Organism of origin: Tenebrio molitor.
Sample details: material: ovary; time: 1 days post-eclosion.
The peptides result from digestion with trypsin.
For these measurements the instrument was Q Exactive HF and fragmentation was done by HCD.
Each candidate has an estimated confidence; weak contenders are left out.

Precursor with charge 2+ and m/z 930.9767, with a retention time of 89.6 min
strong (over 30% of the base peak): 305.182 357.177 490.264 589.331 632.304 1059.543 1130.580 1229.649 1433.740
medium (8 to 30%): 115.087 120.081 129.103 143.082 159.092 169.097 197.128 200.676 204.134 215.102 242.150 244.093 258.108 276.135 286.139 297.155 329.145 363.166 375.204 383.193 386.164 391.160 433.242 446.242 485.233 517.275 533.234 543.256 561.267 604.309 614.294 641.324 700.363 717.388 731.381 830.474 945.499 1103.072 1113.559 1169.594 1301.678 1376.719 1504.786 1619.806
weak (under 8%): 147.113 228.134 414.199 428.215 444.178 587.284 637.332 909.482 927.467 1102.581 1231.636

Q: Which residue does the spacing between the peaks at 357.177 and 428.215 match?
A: The separation is 71.038, consistent with alanine (A) at residue mass 71.037.

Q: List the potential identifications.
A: AAVDAGFVANDLQVGQTGK
P(correct): 0.99

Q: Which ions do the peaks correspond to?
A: {"147.11": "y1", "204.13": "y2", "305.18": "y3", "433.24": "y4", "490.26": "y5", "589.33": "y6", "717.39": "y7", "830.47": "y8", "945.50": "y9", "1059.54": "y10", "1130.58": "y11", "1229.65": "y12", "1376.72": "y13", "1433.74": "y14", "1504.79": "y15", "1619.81": "y16", "143.08": "b2", "242.15": "b3", "357.18": "b4", "428.22": "b5", "485.23": "b6", "632.30": "b7", "129.10": "y1-H2O", "700.36": "y7-NH3", "1113.56": "y11-NH3", "614.29": "b7-H2O", "115.09": "a2", "604.31": "a7", "215.10": "int(VD)", "228.13": "int(QV)", "244.09": "int(DAG)", "276.14": "int(AGF)", "286.14": "int(AVD)", "375.20": "int(AGFV)", "391.16": "int(DAGF)", "414.20": "int(ANDL)", "120.08": "Imm-F"}

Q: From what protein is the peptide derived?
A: Uncharacterized protein (GEV33_002357, A0A8J6LIT0), residues 2369 to 2387.

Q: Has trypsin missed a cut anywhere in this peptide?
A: No missed sites.

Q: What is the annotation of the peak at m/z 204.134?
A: The peak at m/z 204.134 comes from y2, that is, the last 2 residues (GK), charge 1+.